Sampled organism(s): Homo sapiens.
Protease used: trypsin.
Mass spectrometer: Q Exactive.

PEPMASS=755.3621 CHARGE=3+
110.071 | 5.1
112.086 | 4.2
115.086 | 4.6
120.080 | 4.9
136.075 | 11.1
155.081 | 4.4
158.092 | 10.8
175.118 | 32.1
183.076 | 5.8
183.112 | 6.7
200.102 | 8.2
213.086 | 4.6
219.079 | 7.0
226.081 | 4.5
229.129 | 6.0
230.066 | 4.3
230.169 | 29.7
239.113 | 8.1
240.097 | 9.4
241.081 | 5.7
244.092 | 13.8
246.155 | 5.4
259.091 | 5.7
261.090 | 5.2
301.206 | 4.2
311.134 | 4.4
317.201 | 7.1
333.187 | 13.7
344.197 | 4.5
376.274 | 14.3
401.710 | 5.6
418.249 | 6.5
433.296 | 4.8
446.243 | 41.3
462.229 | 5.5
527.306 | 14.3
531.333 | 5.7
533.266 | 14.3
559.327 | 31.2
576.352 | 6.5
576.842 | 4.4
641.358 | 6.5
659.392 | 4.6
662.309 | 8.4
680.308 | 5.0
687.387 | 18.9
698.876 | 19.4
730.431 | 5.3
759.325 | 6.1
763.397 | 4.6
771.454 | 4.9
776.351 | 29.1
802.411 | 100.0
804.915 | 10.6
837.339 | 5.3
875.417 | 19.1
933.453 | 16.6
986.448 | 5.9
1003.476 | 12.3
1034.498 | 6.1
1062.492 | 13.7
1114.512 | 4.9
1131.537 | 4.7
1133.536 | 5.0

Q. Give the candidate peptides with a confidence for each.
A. (+229.16)-SELQDMEAQQVNEAESAR - high

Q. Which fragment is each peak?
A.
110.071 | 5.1 [?]
112.086 | 4.2 [immonium R-NH3]
115.086 | 4.6 [?]
120.080 | 4.9 [?]
136.075 | 11.1 [?]
155.081 | 4.4 [?]
158.092 | 10.8 [y1-NH3]
175.118 | 32.1 [y1]
183.076 | 5.8 [?]
183.112 | 6.7 [?]
200.102 | 8.2 [AQ internal]
213.086 | 4.6 [?]
219.079 | 7.0 [?]
226.081 | 4.5 [?]
229.129 | 6.0 [y2-NH3]
230.066 | 4.3 [?]
230.169 | 29.7 [intact tag]
239.113 | 8.1 [?]
240.097 | 9.4 [?]
241.081 | 5.7 [?]
244.092 | 13.8 [QD internal]
246.155 | 5.4 [y2]
259.091 | 5.7 [?]
261.090 | 5.2 [ME internal]
301.206 | 4.2 [?]
311.134 | 4.4 [?]
317.201 | 7.1 [b1]
333.187 | 13.7 [y3]
344.197 | 4.5 [?]
376.274 | 14.3 [?]
401.710 | 5.6 [?]
418.249 | 6.5 [a2]
433.296 | 4.8 [?]
446.243 | 41.3 [b2]
462.229 | 5.5 [y4]
527.306 | 14.3 [?]
531.333 | 5.7 [a3]
533.266 | 14.3 [y5]
559.327 | 31.2 [b3]
576.352 | 6.5 [?]
576.842 | 4.4 [?]
641.358 | 6.5 [?]
659.392 | 4.6 [a4]
662.309 | 8.4 [y6]
680.308 | 5.0 [?]
687.387 | 18.9 [b4]
698.876 | 19.4 [?]
730.431 | 5.3 [?]
759.325 | 6.1 [y7-NH3]
763.397 | 4.6 [?]
771.454 | 4.9 [?]
776.351 | 29.1 [y7]
802.411 | 100.0 [b5]
804.915 | 10.6 [?]
837.339 | 5.3 [?]
875.417 | 19.1 [y8]
933.453 | 16.6 [b6]
986.448 | 5.9 [y9-NH3]
1003.476 | 12.3 [y9]
1034.498 | 6.1 [a7]
1062.492 | 13.7 [b7]
1114.512 | 4.9 [y10-NH3]
1131.537 | 4.7 [y10]
1133.536 | 5.0 [b8]

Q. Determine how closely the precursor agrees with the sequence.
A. +2.4 ppm, based on a calculated m/z of 755.3603.

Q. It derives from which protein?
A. Golgin subfamily A member 5 (GOLGA5, Q8TBA6), residues 494 to 511.